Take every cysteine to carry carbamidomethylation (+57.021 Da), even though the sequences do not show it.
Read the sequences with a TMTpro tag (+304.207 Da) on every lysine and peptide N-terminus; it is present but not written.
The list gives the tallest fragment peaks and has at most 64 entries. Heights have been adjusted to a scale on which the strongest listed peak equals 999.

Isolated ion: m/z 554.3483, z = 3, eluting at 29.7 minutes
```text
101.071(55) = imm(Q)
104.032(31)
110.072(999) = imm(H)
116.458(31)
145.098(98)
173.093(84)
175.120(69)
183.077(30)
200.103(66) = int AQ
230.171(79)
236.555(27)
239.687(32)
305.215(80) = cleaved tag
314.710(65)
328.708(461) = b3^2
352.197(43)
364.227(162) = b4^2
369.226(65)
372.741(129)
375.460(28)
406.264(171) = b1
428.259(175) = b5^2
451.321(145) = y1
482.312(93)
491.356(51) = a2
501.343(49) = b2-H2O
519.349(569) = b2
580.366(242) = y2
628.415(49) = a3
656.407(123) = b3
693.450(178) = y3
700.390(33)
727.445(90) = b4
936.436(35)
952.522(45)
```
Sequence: TLHAQIIEK (prob. 0.99)
Explained intensity: 78%
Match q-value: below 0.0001
Stretches of unproven order: none

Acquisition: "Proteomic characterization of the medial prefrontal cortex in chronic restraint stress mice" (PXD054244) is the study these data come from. Source species: Mus musculus. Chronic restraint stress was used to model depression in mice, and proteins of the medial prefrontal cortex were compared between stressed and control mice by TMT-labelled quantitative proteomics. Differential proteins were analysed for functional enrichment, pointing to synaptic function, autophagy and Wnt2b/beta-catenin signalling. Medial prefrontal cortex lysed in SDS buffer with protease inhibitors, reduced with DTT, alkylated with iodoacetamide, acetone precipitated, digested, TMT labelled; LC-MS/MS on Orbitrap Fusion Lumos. Sample details: material: medial prefrontal cortex. The proteins had been digested by trypsin. Tandem mass spectra were obtained on Orbitrap Fusion Lumos.